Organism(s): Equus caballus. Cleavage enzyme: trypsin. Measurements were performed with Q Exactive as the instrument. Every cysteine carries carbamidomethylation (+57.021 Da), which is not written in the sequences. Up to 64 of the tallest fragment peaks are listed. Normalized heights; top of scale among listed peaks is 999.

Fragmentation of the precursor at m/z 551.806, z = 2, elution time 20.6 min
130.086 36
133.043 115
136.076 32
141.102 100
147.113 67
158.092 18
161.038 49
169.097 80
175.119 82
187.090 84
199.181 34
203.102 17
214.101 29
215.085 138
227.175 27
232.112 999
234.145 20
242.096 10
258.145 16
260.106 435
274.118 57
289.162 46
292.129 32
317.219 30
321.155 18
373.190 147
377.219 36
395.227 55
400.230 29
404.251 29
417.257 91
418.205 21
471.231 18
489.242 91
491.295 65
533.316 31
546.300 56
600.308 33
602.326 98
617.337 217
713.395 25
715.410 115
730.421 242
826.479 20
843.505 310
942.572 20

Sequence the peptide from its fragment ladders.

The precursor is at m/z 551.806, its charge is 2+, and its neutral mass is 1101.597 Da.

From the C-terminus, the y series, with water plus one proton (19.018) as its origin:
y1 147.113: +128.095 = K
y3 417.257: +270.144 = a gap that fits N + R (order open)
y4 546.300: +129.043 = E
y5 617.337: +71.037 = A
y6 730.421: +113.084 = L/I
y7 843.505: +113.084 = L/I
y8 942.572: +99.067 = V
How far from the last y ion to MH+? 160.03 = C(+57.02)

Here is the b series, read from the N-terminus and starting from a proton (1.007):
b2 260.106: +259.099 = a gap that fits C(+57.02) + V, or M + Q (order open)
b3 373.190: +113.084 = L/I

The steps fix CVLLAE(270.144 Da)K, where a mass stands for residues that they leave open. L is written for L/I.

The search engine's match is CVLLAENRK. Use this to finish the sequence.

The gap of 270.144 is NR, calculated 270.144.
The peptide's calculated mass is 1101.596 Da.

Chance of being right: 99%
Annotated peaks: 130.086 -> y1-NH3+ | 133.043 -> a1+ | 147.113 -> y1+ | 199.181 -> int(LL-CO) | 227.175 -> int(LL) | 232.112 -> a2+ | 242.096 -> b2-H2O+ | 260.106 -> b2+ | 373.190 -> b3+ | 400.230 -> y3-NH3+ | 417.257 -> y3+ | 471.231 -> int(AENR) | 546.300 -> y4+ | 600.308 -> y5-NH3+ | 617.337 -> y5+ | 713.395 -> y6-NH3+ | 730.421 -> y6+ | 826.479 -> y7-NH3+ | 843.505 -> y7+ | 942.572 -> y8+